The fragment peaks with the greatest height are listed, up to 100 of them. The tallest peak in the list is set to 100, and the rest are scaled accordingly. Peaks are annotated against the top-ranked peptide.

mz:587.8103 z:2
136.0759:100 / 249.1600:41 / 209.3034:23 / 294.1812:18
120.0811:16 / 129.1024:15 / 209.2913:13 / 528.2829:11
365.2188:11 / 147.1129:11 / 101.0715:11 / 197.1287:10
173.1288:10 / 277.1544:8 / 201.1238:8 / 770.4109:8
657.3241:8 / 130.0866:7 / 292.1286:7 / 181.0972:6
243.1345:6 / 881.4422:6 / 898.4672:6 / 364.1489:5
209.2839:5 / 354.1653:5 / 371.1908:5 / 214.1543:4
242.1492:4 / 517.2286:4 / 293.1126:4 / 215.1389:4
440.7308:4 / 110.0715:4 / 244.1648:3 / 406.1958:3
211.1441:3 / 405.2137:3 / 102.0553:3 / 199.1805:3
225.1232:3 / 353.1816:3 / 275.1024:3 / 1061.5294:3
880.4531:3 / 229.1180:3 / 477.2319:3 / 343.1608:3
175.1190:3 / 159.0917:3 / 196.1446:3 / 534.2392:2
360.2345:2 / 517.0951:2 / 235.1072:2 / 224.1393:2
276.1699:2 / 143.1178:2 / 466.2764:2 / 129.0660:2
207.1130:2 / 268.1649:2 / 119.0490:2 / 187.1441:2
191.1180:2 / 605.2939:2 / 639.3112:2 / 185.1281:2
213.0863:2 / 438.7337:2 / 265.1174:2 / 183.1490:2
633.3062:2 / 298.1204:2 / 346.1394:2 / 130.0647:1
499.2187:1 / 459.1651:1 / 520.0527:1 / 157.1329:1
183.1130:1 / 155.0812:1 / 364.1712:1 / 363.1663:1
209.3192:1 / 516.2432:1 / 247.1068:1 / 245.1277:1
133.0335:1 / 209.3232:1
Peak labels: 147.1129 y1 +K; 294.1812 y2 +F; 365.2188 y3 +A; 528.2829 y4 +Y; 657.3241 y5 +E; 770.4109 y6 +I; 898.4672 y7 +Q; 1061.5294 y8 +Y; 277.1544 b2 +LY; 405.2137 b3 +Q; 881.4422 b7; 129.1024 y1-H2O; 130.0866 y1-NH3; 276.1699 y2-H2O; 639.3112 y5-H2O; 880.4531 y7-H2O; 440.7308 y7-H2O 2+; 249.1600 a2; 207.1130 internal YA-CO; 214.1543 internal QI-CO; 215.1389 internal IE-CO; 225.1232 internal IE-H2O; 235.1072 internal YA; 242.1492 internal QI; 243.1345 internal IE; 265.1174 internal EY-CO; 275.1024 internal EY-H2O; 292.1286 internal YQ; 293.1126 internal EY; 346.1394 internal EYA-H2O; 353.1816 internal QIE-H2O; 364.1489 internal EYA; 371.1908 internal QIE; 406.1958 internal IEY; 477.2319 internal IEYA; 101.0715 Q immonium; 102.0553 E immonium; 120.0811 F immonium; 136.0759 Y immonium
Sequence: LYQIEYAFK
P(correct): 0.99
Theoretical neutral mass: 1173.6070 Da
Precursor mass error: -0.8 ppm
Bond coverage: 8 of 8
Measured neutral mass: 1173.606 Da

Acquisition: Species sampled: Macrostomum lignano. The sample: strain: DV1. Protease used: trypsin. Fragmentation: HCD; instrument: Q Exactive.